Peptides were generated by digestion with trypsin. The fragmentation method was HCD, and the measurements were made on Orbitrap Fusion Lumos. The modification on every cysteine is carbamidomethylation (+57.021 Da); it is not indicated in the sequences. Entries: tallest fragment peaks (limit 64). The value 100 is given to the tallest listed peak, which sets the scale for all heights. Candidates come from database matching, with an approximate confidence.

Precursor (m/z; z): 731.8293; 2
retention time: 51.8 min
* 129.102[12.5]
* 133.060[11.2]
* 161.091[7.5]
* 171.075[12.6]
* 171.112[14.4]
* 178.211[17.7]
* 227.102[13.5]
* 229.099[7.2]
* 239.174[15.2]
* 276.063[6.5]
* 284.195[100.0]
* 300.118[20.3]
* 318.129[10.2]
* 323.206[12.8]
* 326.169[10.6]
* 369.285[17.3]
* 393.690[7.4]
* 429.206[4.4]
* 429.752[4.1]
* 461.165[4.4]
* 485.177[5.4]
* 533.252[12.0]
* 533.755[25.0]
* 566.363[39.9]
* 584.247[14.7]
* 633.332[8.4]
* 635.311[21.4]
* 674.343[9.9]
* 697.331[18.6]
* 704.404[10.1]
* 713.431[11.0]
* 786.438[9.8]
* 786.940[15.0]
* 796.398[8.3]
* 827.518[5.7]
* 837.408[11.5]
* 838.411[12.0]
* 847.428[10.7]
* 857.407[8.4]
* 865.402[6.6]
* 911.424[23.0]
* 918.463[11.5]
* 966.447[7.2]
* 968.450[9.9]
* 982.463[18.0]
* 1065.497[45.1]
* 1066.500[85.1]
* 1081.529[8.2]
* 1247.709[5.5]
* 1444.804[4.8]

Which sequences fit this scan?
TSEYADVLDM(ox)FR, very strong

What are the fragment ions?
- a_2, 161.091
- b_2-H2O, 171.075
- b_3-H2O, 300.118
- b_3, 318.129
- y_4, 584.247
- y_5-CH4SO, 633.332
- y_5, 697.331
- y_6, 796.398
- y_7-CH4SO, 847.428
- y_7, 911.424
- y_8-CH4SO, 918.463
- y_8, 982.463
- y_9-CH4SO, 1081.529
Likely co-fragmented peptide: LGLLPMYAVNQDK/2 at m/z 731.39, with b_2 171.112, b_3 284.195, y_6 674.343, y_7 837.408, y_8 968.450, y_9 1065.497